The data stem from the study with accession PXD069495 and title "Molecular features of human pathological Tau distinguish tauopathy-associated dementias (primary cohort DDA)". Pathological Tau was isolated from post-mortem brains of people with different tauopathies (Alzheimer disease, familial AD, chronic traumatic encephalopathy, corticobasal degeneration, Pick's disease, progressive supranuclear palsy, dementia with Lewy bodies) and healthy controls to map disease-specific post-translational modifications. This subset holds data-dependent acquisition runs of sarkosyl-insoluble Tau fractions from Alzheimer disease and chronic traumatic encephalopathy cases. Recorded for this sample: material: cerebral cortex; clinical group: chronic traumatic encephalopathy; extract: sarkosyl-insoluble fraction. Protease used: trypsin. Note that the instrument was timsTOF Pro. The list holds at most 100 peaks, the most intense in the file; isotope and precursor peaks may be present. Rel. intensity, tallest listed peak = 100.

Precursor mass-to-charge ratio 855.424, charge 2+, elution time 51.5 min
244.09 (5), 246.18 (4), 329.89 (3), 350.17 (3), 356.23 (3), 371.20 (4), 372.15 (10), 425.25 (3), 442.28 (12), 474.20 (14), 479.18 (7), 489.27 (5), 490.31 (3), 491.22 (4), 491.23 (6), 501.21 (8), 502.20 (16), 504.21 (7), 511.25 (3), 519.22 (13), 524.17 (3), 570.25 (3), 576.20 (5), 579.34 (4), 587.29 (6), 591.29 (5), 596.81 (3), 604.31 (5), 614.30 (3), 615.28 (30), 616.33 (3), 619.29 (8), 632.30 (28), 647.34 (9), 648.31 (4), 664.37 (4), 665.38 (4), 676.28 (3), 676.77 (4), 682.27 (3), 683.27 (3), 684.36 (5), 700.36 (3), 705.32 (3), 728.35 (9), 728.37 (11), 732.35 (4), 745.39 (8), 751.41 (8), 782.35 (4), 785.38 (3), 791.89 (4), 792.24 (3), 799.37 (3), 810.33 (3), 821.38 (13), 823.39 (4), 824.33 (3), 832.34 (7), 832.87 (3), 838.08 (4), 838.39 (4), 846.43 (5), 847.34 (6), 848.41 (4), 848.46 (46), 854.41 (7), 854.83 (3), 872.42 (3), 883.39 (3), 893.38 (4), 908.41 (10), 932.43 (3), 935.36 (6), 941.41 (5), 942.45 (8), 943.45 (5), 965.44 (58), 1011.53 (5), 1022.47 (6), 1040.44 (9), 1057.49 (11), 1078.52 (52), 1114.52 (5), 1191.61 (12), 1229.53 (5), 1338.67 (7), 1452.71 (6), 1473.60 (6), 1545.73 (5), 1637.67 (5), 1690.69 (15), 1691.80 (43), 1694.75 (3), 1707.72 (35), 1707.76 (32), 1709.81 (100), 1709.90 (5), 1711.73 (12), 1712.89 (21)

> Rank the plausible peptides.
1. QENFILGSC(+71.04)GTDQVK: 99%

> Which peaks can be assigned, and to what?
precursor 1709.81
y9 965.44
y10 1078.52
b5-NH3 615.28
b5 632.30
b4-NH3 502.20
b4 519.22
y7 821.38
y11 1191.61
y8 908.41
b3 372.15
b6-NH3 728.35
y6 647.34
b4-H2O 501.21
b6 745.39
y12 1338.67
y13 1452.71
a5 604.31
y4 489.27
b14-H2O 1545.73
y2 246.18
b7-NH3 785.38
y3-H2O 356.23
b8-NH3 872.42
b5-H2O 614.30